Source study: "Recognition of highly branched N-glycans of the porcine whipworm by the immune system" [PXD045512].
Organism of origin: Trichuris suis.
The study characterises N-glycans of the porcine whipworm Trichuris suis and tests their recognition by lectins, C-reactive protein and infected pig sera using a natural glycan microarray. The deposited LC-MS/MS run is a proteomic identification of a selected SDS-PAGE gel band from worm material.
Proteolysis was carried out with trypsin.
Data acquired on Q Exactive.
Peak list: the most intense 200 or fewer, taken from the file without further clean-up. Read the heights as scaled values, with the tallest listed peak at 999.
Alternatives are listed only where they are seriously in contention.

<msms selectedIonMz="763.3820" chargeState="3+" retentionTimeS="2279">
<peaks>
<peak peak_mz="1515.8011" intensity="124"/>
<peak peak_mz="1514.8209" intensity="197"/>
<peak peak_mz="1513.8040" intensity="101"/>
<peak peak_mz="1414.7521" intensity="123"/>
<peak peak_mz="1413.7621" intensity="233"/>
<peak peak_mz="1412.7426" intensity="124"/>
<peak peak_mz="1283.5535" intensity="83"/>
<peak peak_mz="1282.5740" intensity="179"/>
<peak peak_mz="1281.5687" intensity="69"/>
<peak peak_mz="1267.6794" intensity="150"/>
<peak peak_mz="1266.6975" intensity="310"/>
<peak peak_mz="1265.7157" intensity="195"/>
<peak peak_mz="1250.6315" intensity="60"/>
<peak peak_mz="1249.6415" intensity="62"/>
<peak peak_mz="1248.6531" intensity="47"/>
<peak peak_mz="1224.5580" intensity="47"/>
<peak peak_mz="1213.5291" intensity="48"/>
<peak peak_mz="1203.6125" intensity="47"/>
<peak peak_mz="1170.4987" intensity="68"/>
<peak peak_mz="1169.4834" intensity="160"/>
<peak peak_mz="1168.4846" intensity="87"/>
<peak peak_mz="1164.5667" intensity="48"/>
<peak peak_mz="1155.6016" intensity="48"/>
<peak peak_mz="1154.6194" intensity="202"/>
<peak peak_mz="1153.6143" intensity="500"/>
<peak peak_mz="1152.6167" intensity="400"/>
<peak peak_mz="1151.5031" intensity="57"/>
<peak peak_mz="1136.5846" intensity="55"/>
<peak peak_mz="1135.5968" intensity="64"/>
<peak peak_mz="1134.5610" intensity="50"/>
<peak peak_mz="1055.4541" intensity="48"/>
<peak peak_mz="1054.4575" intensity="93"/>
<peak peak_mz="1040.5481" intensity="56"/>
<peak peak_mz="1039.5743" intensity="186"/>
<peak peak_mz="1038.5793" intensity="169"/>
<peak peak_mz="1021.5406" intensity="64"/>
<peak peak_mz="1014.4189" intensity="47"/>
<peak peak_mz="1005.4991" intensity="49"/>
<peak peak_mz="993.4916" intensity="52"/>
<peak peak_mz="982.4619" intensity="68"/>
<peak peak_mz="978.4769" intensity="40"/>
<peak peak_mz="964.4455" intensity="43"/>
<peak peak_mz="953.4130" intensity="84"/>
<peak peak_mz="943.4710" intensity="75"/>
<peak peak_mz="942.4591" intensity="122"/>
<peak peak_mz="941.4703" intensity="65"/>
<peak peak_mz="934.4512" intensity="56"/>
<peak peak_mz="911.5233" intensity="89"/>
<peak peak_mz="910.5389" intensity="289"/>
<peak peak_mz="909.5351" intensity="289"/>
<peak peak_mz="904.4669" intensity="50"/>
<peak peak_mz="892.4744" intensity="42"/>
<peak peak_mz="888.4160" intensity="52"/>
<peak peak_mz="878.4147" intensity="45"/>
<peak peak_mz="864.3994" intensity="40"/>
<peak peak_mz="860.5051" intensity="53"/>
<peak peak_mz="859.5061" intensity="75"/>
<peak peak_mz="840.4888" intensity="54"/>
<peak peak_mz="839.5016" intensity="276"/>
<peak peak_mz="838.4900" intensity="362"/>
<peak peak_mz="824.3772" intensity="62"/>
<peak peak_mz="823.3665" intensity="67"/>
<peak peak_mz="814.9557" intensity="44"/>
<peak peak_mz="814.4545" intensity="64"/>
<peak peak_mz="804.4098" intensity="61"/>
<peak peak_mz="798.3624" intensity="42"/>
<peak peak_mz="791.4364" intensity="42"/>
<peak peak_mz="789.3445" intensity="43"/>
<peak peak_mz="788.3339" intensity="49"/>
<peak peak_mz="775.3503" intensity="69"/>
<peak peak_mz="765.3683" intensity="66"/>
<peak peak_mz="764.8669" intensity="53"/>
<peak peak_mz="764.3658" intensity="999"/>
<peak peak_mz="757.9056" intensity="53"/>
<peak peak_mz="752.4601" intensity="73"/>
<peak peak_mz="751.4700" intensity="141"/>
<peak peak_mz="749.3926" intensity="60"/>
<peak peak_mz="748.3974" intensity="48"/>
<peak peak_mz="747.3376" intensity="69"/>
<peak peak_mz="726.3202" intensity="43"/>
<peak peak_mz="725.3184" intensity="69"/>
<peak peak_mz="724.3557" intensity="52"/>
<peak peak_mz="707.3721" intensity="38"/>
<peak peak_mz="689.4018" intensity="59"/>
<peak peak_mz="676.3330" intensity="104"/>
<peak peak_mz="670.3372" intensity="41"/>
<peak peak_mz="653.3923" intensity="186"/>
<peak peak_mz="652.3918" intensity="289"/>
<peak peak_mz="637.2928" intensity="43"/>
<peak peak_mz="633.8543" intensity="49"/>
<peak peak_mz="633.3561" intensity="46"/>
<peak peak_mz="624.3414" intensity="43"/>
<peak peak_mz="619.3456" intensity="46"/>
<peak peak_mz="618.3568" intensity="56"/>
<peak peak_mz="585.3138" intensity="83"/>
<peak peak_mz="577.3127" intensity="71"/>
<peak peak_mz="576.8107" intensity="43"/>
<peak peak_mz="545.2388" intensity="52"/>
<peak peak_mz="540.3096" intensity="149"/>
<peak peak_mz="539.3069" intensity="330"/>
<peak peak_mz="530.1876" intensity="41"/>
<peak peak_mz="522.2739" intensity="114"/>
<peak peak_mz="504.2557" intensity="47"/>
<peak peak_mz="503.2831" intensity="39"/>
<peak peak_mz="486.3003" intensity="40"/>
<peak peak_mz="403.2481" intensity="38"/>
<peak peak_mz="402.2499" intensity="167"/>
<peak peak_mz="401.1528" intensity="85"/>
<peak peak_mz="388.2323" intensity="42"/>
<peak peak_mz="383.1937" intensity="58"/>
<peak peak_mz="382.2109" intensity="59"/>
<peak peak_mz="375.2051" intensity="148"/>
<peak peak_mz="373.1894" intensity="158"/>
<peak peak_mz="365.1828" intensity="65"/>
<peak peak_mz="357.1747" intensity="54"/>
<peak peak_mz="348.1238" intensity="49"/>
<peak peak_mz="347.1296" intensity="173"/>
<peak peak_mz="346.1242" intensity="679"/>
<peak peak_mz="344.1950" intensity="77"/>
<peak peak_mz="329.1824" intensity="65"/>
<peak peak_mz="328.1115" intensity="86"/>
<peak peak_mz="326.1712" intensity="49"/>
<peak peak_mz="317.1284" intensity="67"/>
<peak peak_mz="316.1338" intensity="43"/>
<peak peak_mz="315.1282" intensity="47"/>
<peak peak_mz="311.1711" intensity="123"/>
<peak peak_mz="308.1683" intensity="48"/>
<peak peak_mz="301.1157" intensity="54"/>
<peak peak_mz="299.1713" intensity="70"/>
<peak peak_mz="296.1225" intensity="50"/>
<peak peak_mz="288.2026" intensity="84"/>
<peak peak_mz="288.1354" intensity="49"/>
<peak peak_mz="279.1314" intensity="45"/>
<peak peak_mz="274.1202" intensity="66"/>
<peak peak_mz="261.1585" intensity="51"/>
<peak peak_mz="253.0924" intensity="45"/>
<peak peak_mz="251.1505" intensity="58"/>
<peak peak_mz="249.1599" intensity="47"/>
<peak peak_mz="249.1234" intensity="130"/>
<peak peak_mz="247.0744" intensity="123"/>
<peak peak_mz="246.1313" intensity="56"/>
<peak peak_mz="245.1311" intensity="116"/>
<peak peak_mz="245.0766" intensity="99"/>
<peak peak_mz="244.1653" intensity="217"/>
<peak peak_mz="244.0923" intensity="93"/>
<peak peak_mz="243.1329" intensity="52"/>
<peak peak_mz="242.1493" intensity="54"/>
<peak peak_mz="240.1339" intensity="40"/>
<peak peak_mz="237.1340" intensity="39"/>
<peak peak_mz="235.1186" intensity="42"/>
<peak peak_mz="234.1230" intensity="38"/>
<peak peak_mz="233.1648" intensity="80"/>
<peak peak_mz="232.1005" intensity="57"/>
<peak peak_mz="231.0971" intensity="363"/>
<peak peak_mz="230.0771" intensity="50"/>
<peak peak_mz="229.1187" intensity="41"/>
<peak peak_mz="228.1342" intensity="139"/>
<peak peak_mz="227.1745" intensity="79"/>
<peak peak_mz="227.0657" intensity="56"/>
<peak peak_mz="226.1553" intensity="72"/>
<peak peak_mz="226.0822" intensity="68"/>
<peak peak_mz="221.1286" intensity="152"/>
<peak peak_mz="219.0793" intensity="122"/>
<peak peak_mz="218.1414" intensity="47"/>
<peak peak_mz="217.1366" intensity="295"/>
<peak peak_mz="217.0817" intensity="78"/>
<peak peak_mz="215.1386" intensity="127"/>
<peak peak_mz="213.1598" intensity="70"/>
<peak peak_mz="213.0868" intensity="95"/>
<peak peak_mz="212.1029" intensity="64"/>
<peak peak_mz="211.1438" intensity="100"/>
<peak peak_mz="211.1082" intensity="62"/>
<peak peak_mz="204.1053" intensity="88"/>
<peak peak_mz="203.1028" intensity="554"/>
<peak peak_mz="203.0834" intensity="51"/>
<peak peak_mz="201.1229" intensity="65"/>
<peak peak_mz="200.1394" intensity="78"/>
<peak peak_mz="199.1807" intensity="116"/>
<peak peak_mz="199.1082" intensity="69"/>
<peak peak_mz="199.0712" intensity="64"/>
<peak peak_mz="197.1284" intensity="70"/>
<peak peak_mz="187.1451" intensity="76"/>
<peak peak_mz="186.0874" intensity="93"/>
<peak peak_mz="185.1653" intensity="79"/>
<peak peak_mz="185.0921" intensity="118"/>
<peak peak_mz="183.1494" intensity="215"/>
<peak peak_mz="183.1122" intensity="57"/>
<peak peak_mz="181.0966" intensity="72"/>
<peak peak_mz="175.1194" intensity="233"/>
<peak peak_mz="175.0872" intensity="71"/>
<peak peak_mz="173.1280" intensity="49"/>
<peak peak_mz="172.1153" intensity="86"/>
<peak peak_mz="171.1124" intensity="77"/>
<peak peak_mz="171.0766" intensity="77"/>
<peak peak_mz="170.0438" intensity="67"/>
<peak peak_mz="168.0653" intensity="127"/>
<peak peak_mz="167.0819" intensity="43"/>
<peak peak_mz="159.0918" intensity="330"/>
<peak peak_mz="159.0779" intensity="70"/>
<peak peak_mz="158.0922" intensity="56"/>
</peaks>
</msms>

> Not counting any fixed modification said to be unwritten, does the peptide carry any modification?
No, there is none to report.

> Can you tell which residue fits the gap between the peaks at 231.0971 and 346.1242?
Observed 115.0271, residue mass 115.0269, matched to aspartate (D).

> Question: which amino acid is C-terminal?
Arginine, symbol R.

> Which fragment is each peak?
175.1194 y1, 288.2026 y2, 402.2499 y3, 539.3069 y4, 652.3918 y5, 751.4700 y6, 838.4900 y7, 909.5351 y8, 1038.5793 y9, 1152.6167 y10, 576.8107 y10^2, 1265.7157 y11, 633.3561 y11^2, 1412.7426 y12, 1513.8040 y13, 231.0971 b2, 346.1242 b3, 158.0922 y1-NH3, 522.2739 y4-NH3, 1021.5406 y9-NH3, 1135.5968 y10-NH3, 1248.6531 y11-NH3, 624.3414 y11-H2O^2, 748.3974 y13-H2O^2, 213.0868 b2-H2O, 328.1115 b3-H2O, 530.1876 b5-H2O, 203.1028 a2, 299.1713 internal-ANL, 311.1711 internal-NLT-H2O, 317.1284 internal-MAN, 329.1824 internal-NLT, 375.2051 internal-FLN, 204.1053 a2 13C, 232.1005 b2 13C, 347.1296 b3 13C, 540.3096 y4 13C, 633.8543 y11^2 13C, 653.3923 y5 13C, 910.5389 y8 13C, 1039.5743 y9 13C, 1153.6143 y10 13C, 1154.6194 y10 13C2

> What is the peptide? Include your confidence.
1. TEDMANLTFLNEASVLHNLR (99%)